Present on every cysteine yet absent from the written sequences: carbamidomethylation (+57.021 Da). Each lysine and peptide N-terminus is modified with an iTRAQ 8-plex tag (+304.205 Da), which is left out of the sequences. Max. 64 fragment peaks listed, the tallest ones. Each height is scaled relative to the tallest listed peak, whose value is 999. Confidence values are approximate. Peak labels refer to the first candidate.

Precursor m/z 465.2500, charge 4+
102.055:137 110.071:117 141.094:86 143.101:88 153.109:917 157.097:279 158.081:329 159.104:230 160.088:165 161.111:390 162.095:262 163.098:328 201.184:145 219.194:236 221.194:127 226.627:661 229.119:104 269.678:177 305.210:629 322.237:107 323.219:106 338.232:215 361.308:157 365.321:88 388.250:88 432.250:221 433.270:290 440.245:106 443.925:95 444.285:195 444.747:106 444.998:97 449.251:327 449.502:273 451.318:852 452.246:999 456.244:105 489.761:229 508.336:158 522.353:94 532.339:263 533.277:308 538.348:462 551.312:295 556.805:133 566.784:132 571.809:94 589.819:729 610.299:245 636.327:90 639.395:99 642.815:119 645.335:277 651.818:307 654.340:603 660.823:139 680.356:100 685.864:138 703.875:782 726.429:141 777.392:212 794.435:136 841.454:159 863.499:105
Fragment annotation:
| m/z | ion |
|---|---|
| 451.318 | y1 |
| 538.348 | y2 |
| 269.678 | y2^2 |
| 639.395 | y3 |
| 726.429 | y4 |
| 841.454 | y5 |
| 489.761 | y6^2 |
| 533.277 | y7^2 |
| 589.819 | y8^2 |
| 654.340 | y9^2 |
| 703.875 | y10^2 |
| 452.246 | b1 |
| 551.312 | b2 |
| 680.356 | b3 |
| 566.784 | b7^2 |
| 610.299 | b8^2 |
| 660.823 | b9^2 |
| 645.335 | y9-H2O^2 |
| 651.818 | b9-H2O^2 |
| 449.251 | prec-CH4SO^4 |
| 229.119 | VE internal |
| 102.055 | Imm-E |
| 110.071 | Imm-H |
| 305.210 | intact tag |
| 449.502 | prec-CH4SO^4 isotope |
Suggested sequence: M[+15.9949]VELSHDSTSK, firm
Mods: oxidation on M1 | Intensity explained: 53% | From protein: Clathrin light chain (PTTT1_LOCUS8506, A0A8J9T713) | Protein positions: 174-184 | Taxon: Phaeodactylum tricornutum | Neutral mass: 1856.971 Da | Residues the ladder does not order: none

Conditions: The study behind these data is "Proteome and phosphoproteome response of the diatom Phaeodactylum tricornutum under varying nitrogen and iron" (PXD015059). The sample comes from Phaeodactylum tricornutum. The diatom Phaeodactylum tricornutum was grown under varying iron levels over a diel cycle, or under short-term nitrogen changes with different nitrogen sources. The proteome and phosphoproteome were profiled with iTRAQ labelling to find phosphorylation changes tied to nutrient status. Enzymatic digestion was performed using trypsin. The instrument used was LTQ Orbitrap Velos.